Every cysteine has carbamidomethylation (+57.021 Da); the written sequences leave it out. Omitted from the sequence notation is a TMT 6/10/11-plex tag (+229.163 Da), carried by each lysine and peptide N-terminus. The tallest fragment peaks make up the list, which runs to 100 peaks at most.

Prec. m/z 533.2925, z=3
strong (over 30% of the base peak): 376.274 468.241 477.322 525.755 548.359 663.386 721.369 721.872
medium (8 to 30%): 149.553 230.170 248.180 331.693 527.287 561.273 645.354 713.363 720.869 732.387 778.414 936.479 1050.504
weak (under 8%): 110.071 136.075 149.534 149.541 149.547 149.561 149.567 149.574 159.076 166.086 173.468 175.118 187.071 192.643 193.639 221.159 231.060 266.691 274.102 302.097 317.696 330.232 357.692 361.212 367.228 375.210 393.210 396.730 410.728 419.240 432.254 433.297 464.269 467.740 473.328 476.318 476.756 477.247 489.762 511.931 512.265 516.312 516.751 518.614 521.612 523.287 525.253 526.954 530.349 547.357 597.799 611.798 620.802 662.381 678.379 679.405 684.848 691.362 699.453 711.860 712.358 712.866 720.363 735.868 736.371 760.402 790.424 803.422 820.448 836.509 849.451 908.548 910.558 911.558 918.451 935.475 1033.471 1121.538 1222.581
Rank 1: RFESADDATK (0.99)
Modified residues: only the fixed ones
Calculated monoisotopic mass: 1596.8513 Da
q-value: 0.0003
Taxon: Chaetomium thermophilum
Residues whose order the peaks leave open: F2-E3
Matched peaks:
- b7++, 525.755
- b6++, 468.241
- y3, 548.359
- y2, 477.322
- y4, 663.386
- y1, 376.274
- precursor-H2O+++, 527.287
- intact tag, 230.170
- y5, 778.414
- b8++, 561.273
- b4-NH3, 732.387
- b3-NH3, 645.354
- b3++, 331.693
- b7, 1050.504
- y7, 936.479
- b6, 935.475
- b4++, 375.210
- b7-NH3, 1033.471
- b5-NH3, 803.422
- b3, 662.381
- y6, 849.451
- b5++, 410.728
- b6-NH3, 918.451
- b1++, 193.639
- y5-H2O, 760.402
- b2-NH3, 516.312
- y3-H2O, 530.349
- b9++, 611.798
- b8, 1121.538
- b9, 1222.581
- internal SA, 159.076
- internal DD, 231.060
- b7-H2O++, 516.751
- internal AD, 187.071
- y9-H2O++, 597.799
- internal SAD, 274.102
- internal ADD, 302.097
- b5, 820.448

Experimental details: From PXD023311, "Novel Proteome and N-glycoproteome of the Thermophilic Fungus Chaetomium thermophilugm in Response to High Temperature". The sample material stems from Thermochaetoides thermophila. Mycelium ground in liquid nitrogen, phenol extraction, trypsin digestion, TMT-10plex labelling, high-pH reversed-phase fractionation; HILIC glycopeptide enrichment with PNGase F deglycosylation; nanoLC-MS/MS data-dependent acquisition on Orbitrap. Conditions of this sample: strain: CGMCC 3.17990; material: mycelium; medium: CCM medium; time: 3 days growth; temperature: 30, 50 and 55 °C mixed in one TMT set; fraction: 8. Peptides were generated by digestion with trypsin. These are HCD spectra acquired on Q Exactive Plus.